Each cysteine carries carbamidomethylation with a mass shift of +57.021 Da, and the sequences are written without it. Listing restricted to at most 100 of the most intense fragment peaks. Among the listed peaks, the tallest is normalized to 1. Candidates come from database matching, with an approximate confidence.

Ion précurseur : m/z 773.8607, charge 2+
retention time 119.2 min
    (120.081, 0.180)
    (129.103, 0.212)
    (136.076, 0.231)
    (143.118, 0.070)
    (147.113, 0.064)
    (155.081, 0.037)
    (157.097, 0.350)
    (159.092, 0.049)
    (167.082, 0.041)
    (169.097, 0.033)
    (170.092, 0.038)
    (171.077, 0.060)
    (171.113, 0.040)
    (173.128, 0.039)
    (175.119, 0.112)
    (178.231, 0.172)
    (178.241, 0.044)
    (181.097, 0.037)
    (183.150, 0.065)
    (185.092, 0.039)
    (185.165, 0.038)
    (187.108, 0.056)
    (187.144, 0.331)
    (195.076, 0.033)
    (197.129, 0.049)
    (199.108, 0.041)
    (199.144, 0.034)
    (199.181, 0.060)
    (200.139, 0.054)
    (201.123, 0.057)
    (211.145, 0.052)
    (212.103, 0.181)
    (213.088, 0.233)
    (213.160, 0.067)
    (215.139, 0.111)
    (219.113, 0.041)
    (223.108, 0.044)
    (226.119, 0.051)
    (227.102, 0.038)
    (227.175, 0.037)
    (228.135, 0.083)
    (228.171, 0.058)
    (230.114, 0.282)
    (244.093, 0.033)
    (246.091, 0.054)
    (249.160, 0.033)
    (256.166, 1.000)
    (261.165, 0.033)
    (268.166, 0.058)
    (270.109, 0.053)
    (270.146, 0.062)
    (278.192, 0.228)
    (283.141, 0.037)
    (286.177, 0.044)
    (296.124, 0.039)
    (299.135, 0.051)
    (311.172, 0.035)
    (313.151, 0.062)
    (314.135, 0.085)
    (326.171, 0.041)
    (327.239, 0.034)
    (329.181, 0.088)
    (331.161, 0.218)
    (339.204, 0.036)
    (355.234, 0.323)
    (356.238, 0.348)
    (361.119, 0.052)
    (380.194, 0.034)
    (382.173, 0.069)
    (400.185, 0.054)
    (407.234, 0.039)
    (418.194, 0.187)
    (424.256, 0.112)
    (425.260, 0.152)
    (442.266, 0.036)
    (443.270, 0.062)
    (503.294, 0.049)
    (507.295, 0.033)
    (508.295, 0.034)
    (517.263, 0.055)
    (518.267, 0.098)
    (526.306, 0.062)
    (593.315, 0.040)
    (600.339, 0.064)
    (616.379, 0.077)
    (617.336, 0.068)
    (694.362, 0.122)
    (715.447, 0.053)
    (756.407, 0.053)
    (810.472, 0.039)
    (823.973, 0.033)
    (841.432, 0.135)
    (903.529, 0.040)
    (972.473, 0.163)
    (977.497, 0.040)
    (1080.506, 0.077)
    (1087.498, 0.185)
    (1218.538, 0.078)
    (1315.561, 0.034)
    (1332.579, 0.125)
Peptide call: TLNMDMFTWEPR[Label:13C(6)]
Assignment confidence: 99%
Not ruled out: none
Mods: a heavy SILAC label on R12
Theoretical neutral mass: 1545.7051 Da
Share of listed intensity explained: 22%
Backbone bonds with an ion: 9 of 11
Neutral mass: 1545.707 Da
Order not shown by the fragments: T1-L2, P11-R12
Fragment annotation:
187.14 → a2+
278.19 → y2+
1087.50 → y8+
120.08 → Imm-F
972.47 → y7+
841.43 → y6+
1332.58 → y10+
694.36 → y5+
215.14 → b2+
329.18 → b3+
1218.54 → y9+
361.12 → internal NMD
159.09 → Imm-W
197.13 → b2-H2O+
593.32 → y4+
407.23 → y3+
311.17 → b3-H2O+
1315.56 → y10-NH3+
261.17 → y2-NH3+

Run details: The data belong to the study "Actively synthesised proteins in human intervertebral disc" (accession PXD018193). Derived from Homo sapiens. Sample conditions: material: nucleus pulposus; clinical group: adolescent idiopathic scoliosis (young, non-degenerated); treatment: ex vivo explant culture with heavy arginine and lysine in hypoxia (1% oxygen); time: 7 days; medium: arginine- and lysine-free alpha-MEM with 10% dialysed FBS, Arg6 and Lys4. The enzyme used for digestion was trypsin. Peptides were fragmented with HCD and the spectra were recorded on Orbitrap Fusion Lumos.